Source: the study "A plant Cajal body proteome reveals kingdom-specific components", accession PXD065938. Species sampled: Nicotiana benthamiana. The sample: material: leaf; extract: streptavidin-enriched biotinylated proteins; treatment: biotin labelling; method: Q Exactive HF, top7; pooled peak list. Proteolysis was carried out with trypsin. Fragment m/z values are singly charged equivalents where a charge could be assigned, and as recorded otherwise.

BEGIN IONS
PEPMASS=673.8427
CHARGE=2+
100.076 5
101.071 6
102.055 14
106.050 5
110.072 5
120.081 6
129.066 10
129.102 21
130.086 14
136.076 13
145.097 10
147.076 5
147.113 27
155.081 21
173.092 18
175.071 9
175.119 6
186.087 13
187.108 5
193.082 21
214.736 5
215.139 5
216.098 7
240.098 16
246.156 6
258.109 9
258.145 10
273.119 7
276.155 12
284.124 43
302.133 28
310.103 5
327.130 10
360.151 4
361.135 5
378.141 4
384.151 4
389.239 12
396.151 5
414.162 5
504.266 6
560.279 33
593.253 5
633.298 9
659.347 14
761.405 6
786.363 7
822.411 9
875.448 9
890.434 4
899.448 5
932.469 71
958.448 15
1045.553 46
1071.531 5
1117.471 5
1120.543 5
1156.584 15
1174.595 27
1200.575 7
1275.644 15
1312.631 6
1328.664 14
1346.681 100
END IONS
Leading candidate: ATEIGNKEDIEK [0.99]
PTMs: none
Molecular formula: C56H95N15O23
Mass error: -1.2 ppm
Share of listed intensity explained: 63%
Bond coverage: 10 of 11
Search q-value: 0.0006
Measured neutral mass: 1345.671 Da
Stretches of unproven order: K7-E8
Labelled peaks: 1346.681 parent+; 932.469 y8+; 1045.553 y9+; 284.124 b3-H2O+; 302.133 b3+; 1174.595 y10+; 147.113 y1+; 155.081 b2-H2O+; 129.102 y1-H2O+; 173.092 b2+; 1156.584 y10-H2O+; 958.448 b9+; 1275.644 y11+; 102.055 imm E; 130.086 y1-NH3+; 389.239 y3+; 276.155 y2+; 258.145 y2-H2O+; 145.097 a2+; 875.448 y7+; 1200.575 b11+; 504.266 y4+; 761.405 y6+; 1071.531 b10+